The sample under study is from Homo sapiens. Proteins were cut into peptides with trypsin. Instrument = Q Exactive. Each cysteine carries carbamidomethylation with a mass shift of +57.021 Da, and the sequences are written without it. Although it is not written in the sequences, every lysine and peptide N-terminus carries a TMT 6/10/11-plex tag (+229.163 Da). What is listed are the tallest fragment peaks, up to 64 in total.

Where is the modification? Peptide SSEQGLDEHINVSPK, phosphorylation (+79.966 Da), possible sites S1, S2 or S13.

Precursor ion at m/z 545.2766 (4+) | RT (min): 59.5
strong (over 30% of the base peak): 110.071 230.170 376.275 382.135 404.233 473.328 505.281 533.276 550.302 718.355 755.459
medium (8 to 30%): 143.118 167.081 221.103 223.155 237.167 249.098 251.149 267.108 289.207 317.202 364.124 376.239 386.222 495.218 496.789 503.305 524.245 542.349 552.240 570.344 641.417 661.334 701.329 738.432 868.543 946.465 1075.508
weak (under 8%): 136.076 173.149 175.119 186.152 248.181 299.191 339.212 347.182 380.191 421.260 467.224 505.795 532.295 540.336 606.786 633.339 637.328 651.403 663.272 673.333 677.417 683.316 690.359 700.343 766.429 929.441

The modification lies on S13, hence SSEQGLDEHINVS[+79.9663]PK. b2 at 404.233, b3 at 533.276 and b5 at 718.355 will fit S13 but will not fit S2. ion(s): b2 at 404.233, b3 at 533.276 and b5 at 718.355 | fits: S13 | does not fit: S1.

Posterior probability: 99%
Interpreted peaks: [(110.071, "Imm-H"), (533.276, "b3"), (376.275, "y1"), (473.328, "y2"), (230.170, "intact tag"), (404.233, "b2"), (382.135, "internal DEH"), (505.281, "a3"), (718.355, "b5"), (755.459, "y5-H3PO4"), (317.202, "b1"), (641.417, "y4-H3PO4"), (542.349, "y3-H3PO4"), (661.334, "b4"), (267.108, "internal EH"), (376.239, "a2"), (237.167, "y2²⁺"), (249.098, "internal EH-H2O"), (868.543, "y6-H3PO4"), (223.155, "internal HI-CO"), (386.222, "b2-H2O"), (364.124, "internal VS[+79.9663]P"), (946.465, "b7"), (701.329, "b5-NH3"), (251.149, "internal HI"), (1075.508, "b8"), (289.207, "a1"), (495.218, "internal LDEH"), (503.305, "y7-H3PO4²⁺"), (633.339, "a4"), (380.191, "internal EHI"), (929.441, "b7-NH3"), (606.786, "b9²⁺"), (700.343, "b5-H2O"), (690.359, "a5")]